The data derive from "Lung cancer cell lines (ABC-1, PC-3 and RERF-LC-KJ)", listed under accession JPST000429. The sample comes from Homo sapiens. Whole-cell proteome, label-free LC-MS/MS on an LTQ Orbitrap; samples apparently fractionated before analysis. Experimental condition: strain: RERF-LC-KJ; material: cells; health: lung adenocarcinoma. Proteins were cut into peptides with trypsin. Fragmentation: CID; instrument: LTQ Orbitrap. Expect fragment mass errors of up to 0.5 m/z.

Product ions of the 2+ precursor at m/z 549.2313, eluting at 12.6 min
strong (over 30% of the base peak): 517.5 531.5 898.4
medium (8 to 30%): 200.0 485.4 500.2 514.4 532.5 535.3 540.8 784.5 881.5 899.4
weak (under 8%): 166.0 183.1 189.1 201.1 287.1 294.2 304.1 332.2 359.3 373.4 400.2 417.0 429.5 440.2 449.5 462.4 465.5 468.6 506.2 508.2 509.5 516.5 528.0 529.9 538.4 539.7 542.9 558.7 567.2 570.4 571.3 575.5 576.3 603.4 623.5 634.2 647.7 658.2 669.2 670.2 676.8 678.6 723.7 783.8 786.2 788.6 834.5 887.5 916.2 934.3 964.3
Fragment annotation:
294.2 → y_2
570.4 → y_4
784.5 → y_6
898.4 → y_7
200.0 → b_2
881.5 → y_7-NH3
183.1 → b_2-NH3
500.2 → a_5
899.4 → y_7 iso1
Interpretation: AQNDVM[Oxidation]EM[Oxidation]K
Confidence: 90%
Modifications: oxidation on M6 and oxidation on M8; Chemical formula: C42H72N12O18S2; Calculated monoisotopic mass: 1096.4529 Da; Mass error: -4.4 ppm; Share of listed intensity explained: 27%; Measured neutral mass: 1096.448 Da; Residues the ladder does not order: A1-Q2, D4-V5, M6-E7, M8-K9